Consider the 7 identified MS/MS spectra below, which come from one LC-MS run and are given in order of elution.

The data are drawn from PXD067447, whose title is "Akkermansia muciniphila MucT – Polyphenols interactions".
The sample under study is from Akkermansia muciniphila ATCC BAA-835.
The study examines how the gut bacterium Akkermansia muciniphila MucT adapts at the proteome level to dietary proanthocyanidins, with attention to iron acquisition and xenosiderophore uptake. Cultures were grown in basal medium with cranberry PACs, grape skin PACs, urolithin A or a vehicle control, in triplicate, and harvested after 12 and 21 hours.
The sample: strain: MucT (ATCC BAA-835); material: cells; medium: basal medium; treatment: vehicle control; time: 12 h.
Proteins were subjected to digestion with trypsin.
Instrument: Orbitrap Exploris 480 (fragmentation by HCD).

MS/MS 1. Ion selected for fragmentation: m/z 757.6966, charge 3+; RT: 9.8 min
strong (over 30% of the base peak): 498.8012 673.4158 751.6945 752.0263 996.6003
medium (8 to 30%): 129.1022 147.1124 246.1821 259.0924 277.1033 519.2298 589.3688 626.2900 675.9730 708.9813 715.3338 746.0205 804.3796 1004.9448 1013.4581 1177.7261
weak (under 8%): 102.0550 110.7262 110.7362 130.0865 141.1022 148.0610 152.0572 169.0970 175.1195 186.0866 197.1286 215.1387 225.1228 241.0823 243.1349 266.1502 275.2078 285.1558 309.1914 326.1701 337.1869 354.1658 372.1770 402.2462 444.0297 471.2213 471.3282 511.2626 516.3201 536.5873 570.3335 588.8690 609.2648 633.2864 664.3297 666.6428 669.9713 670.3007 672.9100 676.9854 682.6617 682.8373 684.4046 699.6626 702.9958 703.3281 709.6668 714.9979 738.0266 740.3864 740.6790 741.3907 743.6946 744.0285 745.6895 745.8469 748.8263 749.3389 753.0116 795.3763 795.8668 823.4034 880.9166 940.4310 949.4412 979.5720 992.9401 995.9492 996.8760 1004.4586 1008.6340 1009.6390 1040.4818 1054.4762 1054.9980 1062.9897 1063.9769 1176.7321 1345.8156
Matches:
1. QPREDRAPREEQDSMAEVK (high)
Matched peaks: 752.0263: parent-NH3 3+ | 751.6945: parent-H2O 3+ | 1013.4581: b17 2+ | 147.1124: y1 | 1004.9448: b17-NH3 2+ | 246.1821: y2 | 129.1022: y1-H2O | 804.3796: b13 2+ | 626.2900: b5 | 664.3297: y6 | 823.4034: y14 2+ | 795.8668: b13-NH3 2+ | 1004.4586: b17-H2O 2+ | 1062.9897: b18 2+ | 102.0550: imm E | 130.0865: y1-NH3 | 1054.4762: b18-NH3 2+ | 880.9166: y15 2+ | 511.2626: b4 | 795.3763: b13-H2O 2+ | 682.8373: b11 2+ | 682.6617: y17 3+ | 609.2648: b5-NH3

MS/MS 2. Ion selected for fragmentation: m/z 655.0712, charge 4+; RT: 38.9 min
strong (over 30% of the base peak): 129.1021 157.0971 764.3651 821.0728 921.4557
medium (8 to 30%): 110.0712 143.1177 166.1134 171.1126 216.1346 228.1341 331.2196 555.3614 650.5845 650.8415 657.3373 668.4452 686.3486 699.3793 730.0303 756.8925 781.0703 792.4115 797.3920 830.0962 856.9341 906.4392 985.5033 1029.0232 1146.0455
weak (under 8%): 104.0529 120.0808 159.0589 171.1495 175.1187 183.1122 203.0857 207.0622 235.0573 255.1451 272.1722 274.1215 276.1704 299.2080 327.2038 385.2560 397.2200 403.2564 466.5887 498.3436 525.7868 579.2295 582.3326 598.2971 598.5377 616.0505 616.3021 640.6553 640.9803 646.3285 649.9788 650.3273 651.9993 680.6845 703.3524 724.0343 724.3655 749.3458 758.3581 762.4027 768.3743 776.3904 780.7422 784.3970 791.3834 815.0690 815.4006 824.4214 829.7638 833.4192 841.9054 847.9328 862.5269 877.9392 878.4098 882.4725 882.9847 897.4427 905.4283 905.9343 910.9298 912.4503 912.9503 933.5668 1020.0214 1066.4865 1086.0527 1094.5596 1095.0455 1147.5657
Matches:
1. GVAVCMSKEEADSFLKEVFTDRR (high)
Matched peaks: 129.1021: a2 | 821.0728: y21 3+ | 764.3651: y19 3+ | 921.4557: y15 2+ | 157.0971: b2 | 228.1341: b3 | 797.3920: y20 3+ | 143.1177: int(VA-CO) | 1029.0232: y17 2+ | 856.9341: y14 2+ | 686.3486: y17 3+ | 699.3793: y11 2+ | 792.4115: y13 2+ | 331.2196: y2 | 1146.0455: y19 2+ | 985.5033: y16 2+ | 166.1134: y2 2+ | 657.3373: y16 3+ | 730.0303: y18 3+ | 171.1126: int(VA) | 756.8925: y12 2+ | 216.1346: int(SK) | 274.1215: int(AVC) | 120.0808: imm F | 912.9503: y15-NH3 2+ | 815.4006: b22 3+ 13C | 175.1187: y1 | 912.4503: y15-H2O 2+ | 104.0529: imm M | 616.3021: y21 4+ 13C | 616.0505: y21 4+ | 207.0622: int(CM-CO) | 299.2080: a4 | 776.3904: b8 | 582.3326: y9 2+ | 905.4283: b9 | 466.5887: y11 3+ | 525.7868: y8 2+ | 397.2200: y6 2+ | 815.0690: b22 3+ | 1020.0214: y17-H2O 2+ | 598.2971: y20 4+ | 327.2038: b4 | 847.9328: y14-H2O 2+ | 203.0857: int(VC) | 235.0573: int(CM)
Probable co-eluting peptide: KFGIGEQEREAASFMAGHLGLIPR, charge 4, m/z 654.35; its peaks: 272.1722: y2 | 276.1704: b2 | 385.2560: y3 | 498.3436: y4 | 555.3614: y5 | 668.4452: y6 | 862.5269: y8 | 933.5668: y9

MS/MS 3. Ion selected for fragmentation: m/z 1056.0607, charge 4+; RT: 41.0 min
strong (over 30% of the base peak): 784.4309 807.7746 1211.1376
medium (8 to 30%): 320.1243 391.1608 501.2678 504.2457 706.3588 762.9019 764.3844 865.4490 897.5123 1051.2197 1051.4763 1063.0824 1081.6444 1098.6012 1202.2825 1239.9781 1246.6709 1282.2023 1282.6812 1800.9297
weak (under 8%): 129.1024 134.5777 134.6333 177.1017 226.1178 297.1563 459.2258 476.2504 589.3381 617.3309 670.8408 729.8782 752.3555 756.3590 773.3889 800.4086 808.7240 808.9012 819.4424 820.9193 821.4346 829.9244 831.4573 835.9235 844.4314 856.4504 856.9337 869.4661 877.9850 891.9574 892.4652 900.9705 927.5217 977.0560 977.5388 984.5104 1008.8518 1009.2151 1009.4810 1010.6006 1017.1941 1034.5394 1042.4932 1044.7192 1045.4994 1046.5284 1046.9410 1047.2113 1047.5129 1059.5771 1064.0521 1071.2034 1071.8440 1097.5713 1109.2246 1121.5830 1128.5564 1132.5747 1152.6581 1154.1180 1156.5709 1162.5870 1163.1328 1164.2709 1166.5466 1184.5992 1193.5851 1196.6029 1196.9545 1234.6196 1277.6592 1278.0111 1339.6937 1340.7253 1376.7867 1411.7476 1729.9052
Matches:
1. GFDALINQNLSRESLAAPQAGDVVHQLSHAAIIPSSLQPR (very high)
Matched peaks: 1211.1376: y23 2+ | 784.4309: y7 | 807.7746: y23 3+ | 1202.2825: y34 3+ | 504.2457: b5 | 1098.6012: y21 2+ | 1063.0824: y20 2+ | 1246.6709: y24 2+ | 897.5123: y8 | 1239.9781: y35 3+ | 1282.2023: y25 2+ | 764.3844: b14-H2O 2+ | 1800.9297: b17 | 391.1608: b4 | 320.1243: b3 | 865.4490: b16 2+ | 1081.6444: y10 | 773.3889: b14 2+ | 1010.6006: y9 | 617.3309: b6 | 476.2504: a5 | 1152.6581: y11 | 831.4573: y24 3+ | 900.9705: b17 2+ | 856.4504: b16-H2O 2+ | 877.9850: y16 2+ | 226.1178: int(PQ) | 729.8782: b13 2+ | 856.9337: b16-NH3 2+ | 977.0560: y18 2+ | 1156.5709: b11-NH3 | 927.5217: y17 2+ | 892.4652: b17-NH3 2+ | 1184.5992: b23 2+ | 297.1563: int(APQ) | 820.9193: b15-H2O 2+ | 1339.6937: y38 3+ | 829.9244: b15 2+ | 589.3381: a6 | 1376.7867: y13 | 177.1017: a2 | 1729.9052: b16 | 891.9574: b17-H2O 2+ | 1154.1180: y22-NH3 2+ | 1164.2709: y33 3+ | 1071.2034: b31 3+ | 1121.5830: y32 3+ | 869.4661: y16-NH3 2+

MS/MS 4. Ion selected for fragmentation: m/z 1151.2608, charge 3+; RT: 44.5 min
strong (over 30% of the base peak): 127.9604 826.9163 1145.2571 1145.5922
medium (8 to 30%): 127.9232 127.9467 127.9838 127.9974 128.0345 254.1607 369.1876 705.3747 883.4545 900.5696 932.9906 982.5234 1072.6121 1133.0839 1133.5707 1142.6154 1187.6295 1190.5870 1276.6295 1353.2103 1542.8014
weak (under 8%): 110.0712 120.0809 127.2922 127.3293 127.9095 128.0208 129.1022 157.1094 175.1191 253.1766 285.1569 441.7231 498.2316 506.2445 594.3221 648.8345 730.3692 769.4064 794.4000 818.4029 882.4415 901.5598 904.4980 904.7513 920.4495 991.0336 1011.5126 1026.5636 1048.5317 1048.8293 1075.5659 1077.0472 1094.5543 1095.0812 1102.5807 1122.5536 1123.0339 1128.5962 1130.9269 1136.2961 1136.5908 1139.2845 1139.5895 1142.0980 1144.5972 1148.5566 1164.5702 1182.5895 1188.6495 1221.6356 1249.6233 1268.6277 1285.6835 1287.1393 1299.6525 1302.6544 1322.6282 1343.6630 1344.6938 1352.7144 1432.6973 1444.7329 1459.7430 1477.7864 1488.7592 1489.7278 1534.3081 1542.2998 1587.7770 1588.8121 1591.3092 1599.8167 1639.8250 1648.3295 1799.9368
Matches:
1. RPDELRDELTALGADLVVGEDDGDVVKNTLAR (very high)
Matched peaks: 1145.5922: parent-NH3 3+ | 1145.2571: parent-H2O 3+ | 826.9163: b15 2+ | 1190.5870: b22 2+ | 254.1607: b2 | 932.9906: b17 2+ | 369.1876: b3 | 1072.6121: y10 | 1542.8014: y29 2+ 13C | 1133.0839: b21 2+ | 982.5234: b18 2+ | 883.4545: b16 2+ | 1187.6295: y11 | 900.5696: y8 | 1276.6295: b24 2+ | 705.3747: b12 2+ | 175.1191: y1 | 1285.6835: y25 2+ | 1587.7770: y15 | 882.4415: b7 | 1599.8167: y30 2+ | 1542.2998: y29 2+ | 1799.9368: y17 | 441.7231: b7 2+ | 498.2316: b4 | 769.4064: b14 2+ | 1075.5659: b20 2+ | 1477.7864: y28 2+ | 818.4029: b15-NH3 2+ | 1302.6544: y12 | 506.2445: b8 2+ | 794.4000: y15 2+ | 1648.3295: y31 2+ | 1591.3092: y30-NH3 2+ | 1639.8250: y31-NH3 2+ | 648.8345: b11 2+ | 157.1094: y1-H2O | 594.3221: y11 2+

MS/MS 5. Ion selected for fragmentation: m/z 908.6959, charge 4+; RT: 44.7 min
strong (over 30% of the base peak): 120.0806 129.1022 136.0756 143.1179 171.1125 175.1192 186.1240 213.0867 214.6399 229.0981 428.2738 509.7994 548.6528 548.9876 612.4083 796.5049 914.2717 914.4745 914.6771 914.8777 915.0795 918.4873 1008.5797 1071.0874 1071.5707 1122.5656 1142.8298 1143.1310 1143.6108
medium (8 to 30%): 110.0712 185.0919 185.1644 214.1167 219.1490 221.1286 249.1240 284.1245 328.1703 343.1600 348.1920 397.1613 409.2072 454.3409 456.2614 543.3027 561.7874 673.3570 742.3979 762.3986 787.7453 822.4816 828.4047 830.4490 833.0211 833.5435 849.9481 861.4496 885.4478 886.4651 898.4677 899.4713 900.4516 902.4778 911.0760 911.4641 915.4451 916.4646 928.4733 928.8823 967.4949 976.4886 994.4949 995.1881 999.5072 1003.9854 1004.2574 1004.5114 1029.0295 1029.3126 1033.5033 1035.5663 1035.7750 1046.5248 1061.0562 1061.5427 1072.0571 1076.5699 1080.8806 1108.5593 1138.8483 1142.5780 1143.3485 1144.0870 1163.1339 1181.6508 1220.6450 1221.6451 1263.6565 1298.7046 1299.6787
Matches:
1. AVEPMMSDNGSILAMSYLGSEKVVPNYNLMGVSK (high)
Matched peaks: 129.1022: y1-H2O | 1122.5656: y10 | 136.0756: imm Y | 143.1179: a2 | 171.1125: b2 | 1221.6451: y11 | 861.4496: y16 2+ | 561.7874: y10 2+ | 886.4651: y25 3+ | 911.4641: y8 | 999.5072: y18 2+ | 1108.5593: y20 2+ | 1144.0870: y21 2+

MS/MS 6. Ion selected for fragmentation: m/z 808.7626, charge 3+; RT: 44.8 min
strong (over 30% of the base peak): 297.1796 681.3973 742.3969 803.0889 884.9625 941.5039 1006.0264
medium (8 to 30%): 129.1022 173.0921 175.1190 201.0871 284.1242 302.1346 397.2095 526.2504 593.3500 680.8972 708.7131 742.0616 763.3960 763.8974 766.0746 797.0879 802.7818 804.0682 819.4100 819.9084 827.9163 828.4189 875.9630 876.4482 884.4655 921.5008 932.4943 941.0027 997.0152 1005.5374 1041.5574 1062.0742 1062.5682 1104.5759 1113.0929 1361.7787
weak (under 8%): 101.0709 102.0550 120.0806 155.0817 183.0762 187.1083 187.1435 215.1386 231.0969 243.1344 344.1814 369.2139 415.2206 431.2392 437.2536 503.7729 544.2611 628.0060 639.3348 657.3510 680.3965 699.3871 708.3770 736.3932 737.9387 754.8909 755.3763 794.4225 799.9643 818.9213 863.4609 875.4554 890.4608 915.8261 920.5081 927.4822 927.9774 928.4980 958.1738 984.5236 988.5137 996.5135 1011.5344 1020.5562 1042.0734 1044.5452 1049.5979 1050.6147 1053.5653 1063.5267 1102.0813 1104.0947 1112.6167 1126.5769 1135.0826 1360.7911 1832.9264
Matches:
1. EATLELLESFREQLGDVRYR (high)
Matched peaks: 803.0889: parent-NH3 3+ | 297.1796: y4 2+ | 941.5039: y15 2+ 13C | 884.9625: y14 2+ 13C | 1062.5682: y17 2+ 13C | 1005.5374: y16 2+ | 884.4655: y14 2+ | 997.0152: y16-NH3 2+ | 941.0027: y15 2+ | 302.1346: b3 | 173.0921: a2 | 763.8974: y12 2+ 13C | 284.1242: b3-H2O | 932.4943: y15-NH3 2+ | 201.0871: b2 | 827.9163: y13 2+ | 593.3500: y4 | 763.3960: y12 2+ | 819.9084: y13-NH3 2+ 13C | 175.1190: y1 | 526.2504: b5-H2O | 1062.0742: y17 2+ | 742.0616: y18 3+ | 397.2095: b4-H2O | 819.4100: y13-NH3 2+ | 1104.0947: y18-NH3 2+ | 183.0762: b2-H2O | 187.1435: int(TL-CO) | 544.2611: b5 | 243.1344: int(LE) | 1053.5653: y17-NH3 2+ | 120.0806: imm F | 503.7729: y8 2+ | 996.5135: y16-H2O 2+ | 215.1386: int(TL) | 431.2392: y7-NH3 2+ | 101.0709: imm Q | 102.0550: a1 | 639.3348: b6-H2O | 818.9213: y13-H2O 2+ | 657.3510: b6 | 415.2206: b4 | 875.4554: y14-H2O 2+ | 754.8909: y12-NH3 2+ | 344.1814: int(TLE) | 708.3770: y5

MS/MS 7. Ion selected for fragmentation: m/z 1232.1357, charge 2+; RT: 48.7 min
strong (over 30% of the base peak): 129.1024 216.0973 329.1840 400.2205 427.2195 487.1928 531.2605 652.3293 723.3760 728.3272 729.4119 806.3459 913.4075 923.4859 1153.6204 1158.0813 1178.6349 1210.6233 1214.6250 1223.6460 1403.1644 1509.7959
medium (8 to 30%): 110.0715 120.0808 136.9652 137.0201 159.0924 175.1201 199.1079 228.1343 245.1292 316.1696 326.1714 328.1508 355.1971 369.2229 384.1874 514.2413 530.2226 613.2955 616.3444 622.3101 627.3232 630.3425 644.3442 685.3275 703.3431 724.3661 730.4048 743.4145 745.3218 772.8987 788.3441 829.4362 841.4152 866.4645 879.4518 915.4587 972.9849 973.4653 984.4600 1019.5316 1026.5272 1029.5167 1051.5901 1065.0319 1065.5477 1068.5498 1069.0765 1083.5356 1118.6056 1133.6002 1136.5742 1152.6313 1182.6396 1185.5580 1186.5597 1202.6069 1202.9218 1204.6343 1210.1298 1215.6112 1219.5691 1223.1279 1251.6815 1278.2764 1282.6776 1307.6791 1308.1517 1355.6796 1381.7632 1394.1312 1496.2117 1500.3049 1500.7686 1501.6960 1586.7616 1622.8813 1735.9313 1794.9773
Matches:
1. TPEVWDILEEVTKGHPVMLNR (very high)
Matched peaks: 729.4119: y6 | 1223.6460: parent-NH3 2+ | 923.4859: y8 | 427.2195: b4 | 1509.7959: y13 | 728.3272: b6 | 1152.6313: y10 | 841.4152: b7 | 1051.5901: y9 | 175.1201: y1 | 1622.8813: y14 | 159.0924: imm W | 1735.9313: y15 | 328.1508: b3 | 199.1079: b2 | 110.0715: imm H | 1083.5356: b9 | 1136.5742: b20-NH3 2+ | 1223.1279: parent-H2O 2+ | 613.2955: b5 | 326.1714: int(PEV) | 530.2226: int(EVWD) | 866.4645: y7 | 1068.5498: y18 2+ | 1251.6815: y11